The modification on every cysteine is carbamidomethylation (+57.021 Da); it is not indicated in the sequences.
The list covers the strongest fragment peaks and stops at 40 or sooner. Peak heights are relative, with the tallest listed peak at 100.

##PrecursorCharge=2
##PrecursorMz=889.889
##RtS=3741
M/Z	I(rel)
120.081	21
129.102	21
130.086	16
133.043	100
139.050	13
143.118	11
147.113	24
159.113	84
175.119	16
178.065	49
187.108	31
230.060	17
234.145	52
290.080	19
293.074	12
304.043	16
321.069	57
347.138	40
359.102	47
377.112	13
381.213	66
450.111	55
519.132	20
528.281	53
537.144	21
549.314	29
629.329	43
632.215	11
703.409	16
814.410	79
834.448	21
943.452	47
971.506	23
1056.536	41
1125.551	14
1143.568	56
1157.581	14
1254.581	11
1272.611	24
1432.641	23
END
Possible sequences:
1. SVCCESLEGQTFFSK | confident, 99%
Chemical formula: C75H115N19O27S2 | Calculated mass: 1777.7651 Da | Backbone bonds with an ion: 12 of 14 | Organism: Homo sapiens | Measured neutral mass: 1777.763 Da | Order not fixed by the main ion series: S1-V2, G9-Q10
Peak labels: F immonium = 120.081 | y(1)-H2O = 129.102 | y(1)-NH3 = 130.086 | C(cam) immonium = 133.043 | y(1) = 147.113 | a(2) = 159.113 | b(2) = 187.108 | y(2) = 234.145 | int CE = 290.080 | int CC-CO = 293.074 | int CC = 321.069 | b(3) = 347.138 | int CES-H2O = 359.102 | int CES = 377.112 | y(3) = 381.213 | int CCE = 450.111 | y(4) = 528.281 | int CCES = 537.144 | y(5) = 629.329 | y(7) = 814.410 | y(8) = 943.452 | y(9) = 1056.536 | y(10)-H2O = 1125.551 | y(10) = 1143.568 | y(11) = 1272.611 | y(12) = 1432.641

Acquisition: The sample derives from Homo sapiens. Fragmentation technique: HCD.